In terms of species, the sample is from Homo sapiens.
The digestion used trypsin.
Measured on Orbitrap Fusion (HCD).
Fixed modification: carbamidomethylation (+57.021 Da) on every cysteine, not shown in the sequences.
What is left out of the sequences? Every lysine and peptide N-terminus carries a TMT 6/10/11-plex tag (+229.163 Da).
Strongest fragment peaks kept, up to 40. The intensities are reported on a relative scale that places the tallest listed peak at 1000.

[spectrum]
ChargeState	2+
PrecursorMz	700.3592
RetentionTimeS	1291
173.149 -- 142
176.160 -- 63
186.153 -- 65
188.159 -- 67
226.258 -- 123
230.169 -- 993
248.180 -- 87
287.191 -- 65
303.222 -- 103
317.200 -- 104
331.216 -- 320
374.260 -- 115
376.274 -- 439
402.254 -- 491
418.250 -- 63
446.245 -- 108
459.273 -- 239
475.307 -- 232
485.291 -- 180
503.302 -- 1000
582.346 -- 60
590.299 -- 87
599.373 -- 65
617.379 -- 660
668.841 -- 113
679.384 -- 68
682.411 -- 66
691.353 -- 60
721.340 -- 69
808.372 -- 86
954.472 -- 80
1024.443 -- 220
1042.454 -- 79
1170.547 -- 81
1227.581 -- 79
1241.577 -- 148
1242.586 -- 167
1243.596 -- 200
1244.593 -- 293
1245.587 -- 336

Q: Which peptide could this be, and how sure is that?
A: SEGSMSTDK
Posterior probability: 0.99

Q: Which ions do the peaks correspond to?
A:
230.169,whole tag
317.200,b1
376.274,y1
418.250,a2
446.245,b2
590.299,b4
679.384,y4
691.353,parent-H2O^2+
721.340,b5
808.372,b6
954.472,y7
1024.443,b8

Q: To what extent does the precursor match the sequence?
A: The calculated m/z is 700.3606, so the error is -2.0 ppm.